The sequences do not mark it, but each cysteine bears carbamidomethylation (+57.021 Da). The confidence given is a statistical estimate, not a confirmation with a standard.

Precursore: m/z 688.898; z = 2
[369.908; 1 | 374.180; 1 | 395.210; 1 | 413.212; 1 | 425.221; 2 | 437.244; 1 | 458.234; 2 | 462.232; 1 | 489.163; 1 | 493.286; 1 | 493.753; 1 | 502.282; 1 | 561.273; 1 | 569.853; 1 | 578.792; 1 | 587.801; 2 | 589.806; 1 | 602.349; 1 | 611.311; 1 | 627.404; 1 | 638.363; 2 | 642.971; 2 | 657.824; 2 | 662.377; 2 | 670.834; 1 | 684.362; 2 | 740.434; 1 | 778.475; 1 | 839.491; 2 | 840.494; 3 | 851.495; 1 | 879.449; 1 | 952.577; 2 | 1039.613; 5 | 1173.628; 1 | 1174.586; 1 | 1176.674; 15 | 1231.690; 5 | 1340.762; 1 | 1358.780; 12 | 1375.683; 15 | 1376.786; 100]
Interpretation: SLHSLVK[hydroxyisobutyryl]IHEK (0.90)
Calculated mass: 1375.7823 Da; Share of listed intensity explained: 64%; Bond coverage: 7 of 10; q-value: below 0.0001; Protein match: MAGUK p55 subfamily member 7 (Mpp7, Q8BVD5); Residues: 46-56; Precursor neutral mass: 1375.781 Da; Residues the ladder does not order: S1-L2, H9-K11
Peak annotations: 1376.786 [p], 1176.674 [y9], 1039.613 [y8], 952.577 [y7], 425.221 [b4], 839.491 [y6], 740.434 [y5], 413.212 [y3], 395.210 [y3-H2O], 851.495 [b7]

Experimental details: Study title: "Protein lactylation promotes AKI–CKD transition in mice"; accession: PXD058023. Species of origin: Mus musculus. Recorded for this sample: material: kidney. Protease used: trypsin. Instrument used: timsTOF Pro. Processing: isotope clusters collapsed and converted to charge 1; other peaks left as measured.